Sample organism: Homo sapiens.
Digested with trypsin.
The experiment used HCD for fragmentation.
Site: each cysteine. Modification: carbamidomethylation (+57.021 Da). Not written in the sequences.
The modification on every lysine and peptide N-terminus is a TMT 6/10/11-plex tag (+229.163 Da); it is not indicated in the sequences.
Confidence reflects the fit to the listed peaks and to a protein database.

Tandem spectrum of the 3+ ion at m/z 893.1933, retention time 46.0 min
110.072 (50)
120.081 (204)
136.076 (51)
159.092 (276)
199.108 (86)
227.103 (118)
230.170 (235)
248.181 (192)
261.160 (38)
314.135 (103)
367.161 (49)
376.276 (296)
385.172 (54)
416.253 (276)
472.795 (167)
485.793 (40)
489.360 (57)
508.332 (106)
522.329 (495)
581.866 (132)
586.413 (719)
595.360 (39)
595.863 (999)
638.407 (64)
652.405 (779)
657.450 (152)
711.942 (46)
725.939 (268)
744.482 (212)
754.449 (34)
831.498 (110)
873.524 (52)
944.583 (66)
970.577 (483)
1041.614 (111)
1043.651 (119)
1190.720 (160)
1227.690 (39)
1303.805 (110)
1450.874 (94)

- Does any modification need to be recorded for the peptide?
  No reportable modification.

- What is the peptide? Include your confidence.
  KEDLVFIFWAPESAPLK, very high, 99%

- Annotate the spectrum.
  imm(F) 120.081 | imm(W) 159.092 | PE-CO internal 199.108 | PE internal 227.103 | whole tag 230.170 | FI internal 261.160 | PES internal 314.135 | y1+ 376.276 | APES internal 385.172 | b3++ 416.253 | b4++ 472.795 | y7++ 485.793 | y2+ 489.360 | b5++ 522.329 | y3+ 586.413 | b6++ 595.863 | b7++ 652.405 | y4+ 657.450 | b8++ 725.939 | y5+ 744.482 | b3+ 831.498 | y6+ 873.524 | b4+ 944.583 | y7+ 970.577 | y8+ 1041.614 | b5+ 1043.651 | b6+ 1190.720 | y9+ 1227.690 | b7+ 1303.805 | b8+ 1450.874